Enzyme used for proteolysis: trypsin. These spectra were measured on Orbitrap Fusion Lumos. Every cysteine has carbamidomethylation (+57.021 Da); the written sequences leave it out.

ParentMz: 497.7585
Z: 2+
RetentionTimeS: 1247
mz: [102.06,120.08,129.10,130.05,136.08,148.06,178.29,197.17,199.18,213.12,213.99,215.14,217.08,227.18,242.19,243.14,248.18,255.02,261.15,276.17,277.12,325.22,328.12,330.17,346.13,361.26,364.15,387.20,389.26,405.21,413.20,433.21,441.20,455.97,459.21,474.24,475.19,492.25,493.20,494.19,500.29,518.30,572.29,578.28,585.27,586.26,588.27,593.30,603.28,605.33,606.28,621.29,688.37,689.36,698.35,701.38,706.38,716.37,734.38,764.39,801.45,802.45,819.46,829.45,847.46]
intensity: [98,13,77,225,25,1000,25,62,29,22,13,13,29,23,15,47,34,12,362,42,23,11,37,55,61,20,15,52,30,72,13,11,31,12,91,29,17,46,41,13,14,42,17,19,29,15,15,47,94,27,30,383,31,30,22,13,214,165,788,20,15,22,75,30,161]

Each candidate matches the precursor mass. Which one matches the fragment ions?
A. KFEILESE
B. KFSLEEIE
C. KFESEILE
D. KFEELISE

Result: C, KFESEILE.

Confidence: 99%
Annotated peaks:
m/z 102.06: immonium E
m/z 120.08: immonium F
m/z 130.05: y(1)-H2O
m/z 148.06: y(1)
m/z 199.18: int. IL-CO
m/z 217.08: int. ES
m/z 227.18: int. IL
m/z 243.14: y(2)-H2O
m/z 248.18: a(2)
m/z 261.15: y(2)
m/z 276.17: b(2)
m/z 277.12: int. FE
m/z 328.12: int. ESE-H2O
m/z 330.17: int. SEI
m/z 346.13: int. ESE
m/z 364.15: int. FES
m/z 387.20: b(3)-H2O
m/z 405.21: b(3)
m/z 459.21: int. ESEI
m/z 474.24: b(4)-H2O
m/z 492.25: b(4)
m/z 493.20: int. FESE
m/z 572.29: y(5)-H2O
m/z 593.30: a(5)
m/z 603.28: b(5)-H2O
m/z 621.29: b(5)
m/z 706.38: a(6)
m/z 716.37: b(6)-H2O
m/z 734.38: b(6)
m/z 819.46: a(7)
m/z 829.45: b(7)-H2O
m/z 847.46: b(7)